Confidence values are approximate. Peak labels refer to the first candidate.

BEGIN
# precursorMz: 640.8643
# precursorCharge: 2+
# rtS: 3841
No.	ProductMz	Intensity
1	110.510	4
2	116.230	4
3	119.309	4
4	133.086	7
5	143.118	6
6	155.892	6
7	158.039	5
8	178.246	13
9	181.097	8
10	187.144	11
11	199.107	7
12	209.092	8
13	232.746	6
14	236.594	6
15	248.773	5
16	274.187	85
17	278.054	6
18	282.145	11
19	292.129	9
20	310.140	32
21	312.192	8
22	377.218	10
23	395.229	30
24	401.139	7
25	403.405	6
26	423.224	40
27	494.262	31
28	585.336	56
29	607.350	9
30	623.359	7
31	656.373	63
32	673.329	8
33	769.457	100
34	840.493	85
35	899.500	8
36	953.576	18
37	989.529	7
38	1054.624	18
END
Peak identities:
274.187  y_2 +VR
585.336  y_5 +PVD
656.373  y_6 +A
769.457  y_7 +L
840.493  y_8 +A
953.576  y_9 +L
1054.624  y_10 +T
209.092  b_2-H2O
310.140  b_3-H2O
423.224  b_4-H2O
494.262  b_5-H2O
607.350  b_6-H2O
989.529  b_10-H2O
199.107  a_2
312.192  int PTL
ID: EPTLALAPVDVR (near certain)
Mods: none | Molecular formula: C57H97N15O18 | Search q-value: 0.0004

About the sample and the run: Digest: trypsin.